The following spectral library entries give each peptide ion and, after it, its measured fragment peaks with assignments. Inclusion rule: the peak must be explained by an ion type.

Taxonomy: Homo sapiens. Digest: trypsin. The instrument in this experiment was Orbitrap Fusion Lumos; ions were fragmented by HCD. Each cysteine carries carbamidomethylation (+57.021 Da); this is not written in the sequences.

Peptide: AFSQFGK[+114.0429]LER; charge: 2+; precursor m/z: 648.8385
120.080	29	imm F
175.119	15	y1
191.117	62	a2
216.098	22	int. SQ
219.113	41	b2
304.161	13	y2
306.144	7	b3
417.248	14	y3
432.242	7	y6^2
487.262	7	y7-H2O^2
487.761	10	y7-NH3^2
539.787	16	y8^2
659.379	11	y4
716.405	73	y5
863.473	100	y6
974.505	8	y7-NH3
991.534	22	y7
1061.547	13	y8-NH3
1078.564	81	y8
Confidence: 99%

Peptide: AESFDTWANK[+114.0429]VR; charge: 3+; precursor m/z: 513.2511
159.091	54	imm W
173.091	100	a2
175.118	27	y1
201.087	54	b2
207.112	65	int. SF-CO
235.107	29	int. SF
263.103	15	int. FD
274.187	35	y2
350.135	20	int. SFD
516.326	25	y3
630.368	85	y4
684.379	15	y5-NH3
701.407	94	y5
887.480	60	y6
988.540	34	y7
1103.570	32	y8
Confidence: 99%